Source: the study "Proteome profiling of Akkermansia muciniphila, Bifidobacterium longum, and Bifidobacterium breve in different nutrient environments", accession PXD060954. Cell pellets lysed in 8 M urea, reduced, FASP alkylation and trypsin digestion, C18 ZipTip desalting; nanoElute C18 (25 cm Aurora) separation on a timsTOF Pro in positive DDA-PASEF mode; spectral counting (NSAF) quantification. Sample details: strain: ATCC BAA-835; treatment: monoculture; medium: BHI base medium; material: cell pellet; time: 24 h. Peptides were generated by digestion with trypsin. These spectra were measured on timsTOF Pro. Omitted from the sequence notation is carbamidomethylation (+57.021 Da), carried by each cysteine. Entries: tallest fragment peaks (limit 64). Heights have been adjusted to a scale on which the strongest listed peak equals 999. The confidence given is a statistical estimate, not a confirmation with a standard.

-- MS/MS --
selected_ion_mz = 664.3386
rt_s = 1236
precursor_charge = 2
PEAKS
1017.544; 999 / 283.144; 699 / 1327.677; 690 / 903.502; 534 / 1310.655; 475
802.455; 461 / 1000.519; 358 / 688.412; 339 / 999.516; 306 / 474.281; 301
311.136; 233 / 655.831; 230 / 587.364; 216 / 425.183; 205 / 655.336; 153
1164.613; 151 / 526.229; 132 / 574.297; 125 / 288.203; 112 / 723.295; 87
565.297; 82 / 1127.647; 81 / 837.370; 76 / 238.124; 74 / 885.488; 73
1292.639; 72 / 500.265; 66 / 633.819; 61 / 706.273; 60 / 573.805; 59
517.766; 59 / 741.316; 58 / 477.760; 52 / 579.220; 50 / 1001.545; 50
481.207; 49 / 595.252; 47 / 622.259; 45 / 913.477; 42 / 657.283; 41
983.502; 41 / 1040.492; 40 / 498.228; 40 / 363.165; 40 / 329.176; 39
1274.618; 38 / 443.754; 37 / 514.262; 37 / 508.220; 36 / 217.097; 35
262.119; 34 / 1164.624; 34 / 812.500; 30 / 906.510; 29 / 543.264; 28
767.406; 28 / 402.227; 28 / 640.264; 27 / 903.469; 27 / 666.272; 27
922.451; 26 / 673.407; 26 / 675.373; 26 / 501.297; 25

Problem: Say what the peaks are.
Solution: 262.119 -> int FN, 283.144 -> a2, 288.203 -> y2, 311.136 -> b2, 363.165 -> int FNT, 425.183 -> b3, 474.281 -> y3, 500.265 -> y8-H2O 2+, 508.220 -> b4-H2O, 526.229 -> b4, 573.805 -> y9-H2O 2+, 574.297 -> y9-NH3 2+, 587.364 -> y4, 622.259 -> b5-H2O, 640.264 -> b5, 655.336 -> prec-H2O 2+, 655.831 -> prec-NH3 2+, 688.412 -> y5, 741.316 -> b6, 802.455 -> y6, 837.370 -> b7-NH3, 885.488 -> y7-H2O, 903.502 -> y7, 1000.519 -> y8-NH3, 1017.544 -> y8, 1040.492 -> b8, 1164.613 -> y9, 1327.677 -> prec

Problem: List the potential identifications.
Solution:
1. YFNTNTLWIR: 0.99

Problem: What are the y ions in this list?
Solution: y2, y3, y4, y5, y6, y7, y8 and y9.

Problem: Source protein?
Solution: UTP--glucose-1-phosphate uridylyltransferase (Amuc_1741, B2UMK3), residues 286 to 295.